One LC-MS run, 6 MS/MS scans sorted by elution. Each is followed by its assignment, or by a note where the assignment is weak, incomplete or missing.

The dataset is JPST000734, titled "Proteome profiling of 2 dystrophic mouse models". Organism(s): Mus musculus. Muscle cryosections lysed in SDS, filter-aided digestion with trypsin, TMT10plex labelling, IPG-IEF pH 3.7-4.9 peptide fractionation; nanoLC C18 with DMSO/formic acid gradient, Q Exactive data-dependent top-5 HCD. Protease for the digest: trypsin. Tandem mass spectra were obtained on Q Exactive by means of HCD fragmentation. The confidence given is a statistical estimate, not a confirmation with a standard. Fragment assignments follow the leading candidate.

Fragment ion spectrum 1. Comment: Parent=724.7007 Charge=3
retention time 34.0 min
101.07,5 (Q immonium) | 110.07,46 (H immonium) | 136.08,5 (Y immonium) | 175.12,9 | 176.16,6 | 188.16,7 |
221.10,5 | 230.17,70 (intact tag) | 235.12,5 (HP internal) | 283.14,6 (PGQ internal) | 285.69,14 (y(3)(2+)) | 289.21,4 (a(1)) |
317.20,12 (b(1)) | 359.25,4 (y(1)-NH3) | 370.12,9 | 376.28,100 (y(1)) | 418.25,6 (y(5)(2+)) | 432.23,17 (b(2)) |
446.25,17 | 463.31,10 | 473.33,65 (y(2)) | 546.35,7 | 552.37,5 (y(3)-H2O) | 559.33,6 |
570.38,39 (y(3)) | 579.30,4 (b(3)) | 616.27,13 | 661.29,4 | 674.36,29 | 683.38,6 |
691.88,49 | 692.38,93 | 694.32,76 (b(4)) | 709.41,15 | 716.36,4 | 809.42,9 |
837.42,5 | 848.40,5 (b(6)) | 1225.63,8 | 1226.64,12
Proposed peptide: [TMT6plex]-SDFDPGQD[Dehydrated]TYQHPPK[TMT6plex]
Confidence: leaning, 75%
Runners-up: [TMT6plex]-SDFDPGQDT[Dehydrated]YQHPPK[TMT6plex] (doubtful, 10%)

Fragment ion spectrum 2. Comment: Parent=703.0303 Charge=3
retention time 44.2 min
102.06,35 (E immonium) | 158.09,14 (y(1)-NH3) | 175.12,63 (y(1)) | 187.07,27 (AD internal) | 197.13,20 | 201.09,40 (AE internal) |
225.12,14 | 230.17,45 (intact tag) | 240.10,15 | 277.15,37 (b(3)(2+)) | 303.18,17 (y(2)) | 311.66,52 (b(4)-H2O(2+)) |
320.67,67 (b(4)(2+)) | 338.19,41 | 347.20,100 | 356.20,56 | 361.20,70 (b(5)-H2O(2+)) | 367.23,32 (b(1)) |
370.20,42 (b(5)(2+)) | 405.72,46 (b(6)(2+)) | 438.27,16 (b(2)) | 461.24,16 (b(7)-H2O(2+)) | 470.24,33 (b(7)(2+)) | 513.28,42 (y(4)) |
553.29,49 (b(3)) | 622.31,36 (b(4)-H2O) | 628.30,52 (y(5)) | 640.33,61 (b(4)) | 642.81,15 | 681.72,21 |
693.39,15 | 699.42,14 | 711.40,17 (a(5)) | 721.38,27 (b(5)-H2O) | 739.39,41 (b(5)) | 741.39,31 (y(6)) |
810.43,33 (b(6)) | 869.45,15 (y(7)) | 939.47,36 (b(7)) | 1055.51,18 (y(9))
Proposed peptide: [TMT6plex]-HADSVAELGEQIDN[Ammonia-loss]LQR
Confidence: doubtful, 35%

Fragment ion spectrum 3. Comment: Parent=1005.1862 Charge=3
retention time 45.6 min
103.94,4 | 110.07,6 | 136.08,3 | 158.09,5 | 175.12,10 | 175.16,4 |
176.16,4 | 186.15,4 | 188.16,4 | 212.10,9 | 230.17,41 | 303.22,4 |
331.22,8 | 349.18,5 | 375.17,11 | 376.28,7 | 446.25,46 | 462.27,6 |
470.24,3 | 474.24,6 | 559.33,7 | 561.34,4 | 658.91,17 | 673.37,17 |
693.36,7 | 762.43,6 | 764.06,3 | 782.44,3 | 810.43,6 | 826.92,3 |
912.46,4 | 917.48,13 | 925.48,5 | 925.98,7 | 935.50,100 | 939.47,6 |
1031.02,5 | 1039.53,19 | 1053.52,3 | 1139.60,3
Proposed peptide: no peptide assigned

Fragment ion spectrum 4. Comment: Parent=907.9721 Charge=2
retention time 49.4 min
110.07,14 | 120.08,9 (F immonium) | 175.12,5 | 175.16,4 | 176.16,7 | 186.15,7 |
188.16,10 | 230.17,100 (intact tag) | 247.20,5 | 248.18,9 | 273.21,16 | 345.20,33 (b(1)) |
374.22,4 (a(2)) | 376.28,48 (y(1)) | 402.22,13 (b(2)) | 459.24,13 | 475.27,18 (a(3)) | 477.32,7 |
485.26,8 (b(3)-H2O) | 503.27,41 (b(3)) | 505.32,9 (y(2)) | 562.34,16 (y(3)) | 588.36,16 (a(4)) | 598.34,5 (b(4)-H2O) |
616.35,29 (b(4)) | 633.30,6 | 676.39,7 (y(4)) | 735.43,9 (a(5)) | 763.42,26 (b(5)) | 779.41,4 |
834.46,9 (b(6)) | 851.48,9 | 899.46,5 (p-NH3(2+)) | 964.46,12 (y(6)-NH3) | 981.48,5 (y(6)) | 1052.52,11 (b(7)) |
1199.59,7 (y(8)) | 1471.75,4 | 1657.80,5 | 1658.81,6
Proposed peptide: [TMT6plex]-DGTLFAW[Dioxidation]SNGEK[TMT6plex]
Confidence: fairly confident, 85%

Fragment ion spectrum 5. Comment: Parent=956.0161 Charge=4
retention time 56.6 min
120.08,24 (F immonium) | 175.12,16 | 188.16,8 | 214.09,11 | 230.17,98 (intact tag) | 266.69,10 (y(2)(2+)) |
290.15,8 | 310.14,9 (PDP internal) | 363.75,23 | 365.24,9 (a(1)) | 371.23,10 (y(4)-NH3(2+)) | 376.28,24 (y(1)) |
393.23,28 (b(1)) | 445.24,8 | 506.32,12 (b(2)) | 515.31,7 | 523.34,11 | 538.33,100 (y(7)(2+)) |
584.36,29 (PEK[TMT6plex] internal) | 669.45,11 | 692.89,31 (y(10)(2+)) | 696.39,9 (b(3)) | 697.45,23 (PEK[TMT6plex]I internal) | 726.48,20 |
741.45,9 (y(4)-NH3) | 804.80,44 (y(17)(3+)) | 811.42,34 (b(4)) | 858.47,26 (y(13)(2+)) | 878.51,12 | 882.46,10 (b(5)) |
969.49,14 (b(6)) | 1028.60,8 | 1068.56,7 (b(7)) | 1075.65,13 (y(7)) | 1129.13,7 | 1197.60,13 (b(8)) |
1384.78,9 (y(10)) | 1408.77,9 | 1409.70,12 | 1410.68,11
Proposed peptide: [TMT6plex]-YLW[Trp->Kynurenin]DASVEPDPEK[TMT6plex]IPSFPPDLGFPERK[TMT6plex]
Confidence: fairly confident, 90%

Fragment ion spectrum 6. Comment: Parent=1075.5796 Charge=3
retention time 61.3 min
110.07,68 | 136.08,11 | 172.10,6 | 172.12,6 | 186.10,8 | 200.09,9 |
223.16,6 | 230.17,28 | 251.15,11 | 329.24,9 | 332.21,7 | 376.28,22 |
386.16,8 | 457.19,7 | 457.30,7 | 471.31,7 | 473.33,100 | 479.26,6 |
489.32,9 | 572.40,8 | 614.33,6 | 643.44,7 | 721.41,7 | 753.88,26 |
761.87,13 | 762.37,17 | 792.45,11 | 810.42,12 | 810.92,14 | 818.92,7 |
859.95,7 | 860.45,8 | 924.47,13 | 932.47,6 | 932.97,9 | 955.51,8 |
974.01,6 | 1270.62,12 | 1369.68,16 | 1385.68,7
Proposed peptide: none found